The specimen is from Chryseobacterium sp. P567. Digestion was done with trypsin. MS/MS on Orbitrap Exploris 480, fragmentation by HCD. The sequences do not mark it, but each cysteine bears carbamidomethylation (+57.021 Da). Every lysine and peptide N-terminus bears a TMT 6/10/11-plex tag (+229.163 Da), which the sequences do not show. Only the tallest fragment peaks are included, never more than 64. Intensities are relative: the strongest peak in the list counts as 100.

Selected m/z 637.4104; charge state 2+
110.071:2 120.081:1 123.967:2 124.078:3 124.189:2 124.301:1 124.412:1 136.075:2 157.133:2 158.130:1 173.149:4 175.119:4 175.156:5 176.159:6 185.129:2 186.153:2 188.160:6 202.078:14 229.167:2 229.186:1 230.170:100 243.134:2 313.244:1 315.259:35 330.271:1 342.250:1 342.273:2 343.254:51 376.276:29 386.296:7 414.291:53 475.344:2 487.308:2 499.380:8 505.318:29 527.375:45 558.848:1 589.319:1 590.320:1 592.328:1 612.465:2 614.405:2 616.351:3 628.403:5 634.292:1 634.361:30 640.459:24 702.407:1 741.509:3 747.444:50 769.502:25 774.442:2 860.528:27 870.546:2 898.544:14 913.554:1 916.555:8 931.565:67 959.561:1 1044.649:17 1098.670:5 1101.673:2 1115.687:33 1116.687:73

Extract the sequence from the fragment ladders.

For precursor m/z 637.4104 and charge 2+: neutral mass 1272.806 Da.

y ladder, starting at 19.018 for water plus a proton, read from the C-terminus:
y1 376.276: +357.258 = K(+229.16)
y2 505.318: +129.042 = E
y3 634.361: +129.043 = E
y4 747.444: +113.083 = L/I
y5 860.528: +113.084 = L/I
y6 931.565: +71.037 = A
Last y ion to MH+: 342.25 = L/I with the terminal +229.16

Start at 1.007 (a proton) and follow the b series from the N-terminus:
b1 343.254: +342.247 = L/I with the terminal +229.16
b2 414.291: +71.037 = A
b3 527.375: +113.084 = L/I
b4 640.459: +113.084 = L/I
b5 769.502: +129.043 = E
b6 898.544: +129.042 = E
Between the last b ion and the whole peptide (MH+ - H2O): 357.26 = K(+229.16)

The assignment is IAILEEK, and calculation gives its mass as 1272.806 Da. The mass differences alone cannot distinguish L from I.

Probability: 0.99
Matched peaks:
internal AI-CO 157.133
internal AI 185.129
intact tag 230.170
internal LE 243.134
a1 315.259
b1 343.254
y1 376.276
a2 386.296
b2 414.291
y2-H2O 487.308
a3 499.380
y2 505.318
b3 527.375
a4 612.465
y3-H2O 616.351
precursor-H2O 2+ 628.403
y3 634.361
b4 640.459
a5 741.509
y4 747.444
b5 769.502
y5 860.528
a6 870.546
b6 898.544
y6-H2O 913.554
y6 931.565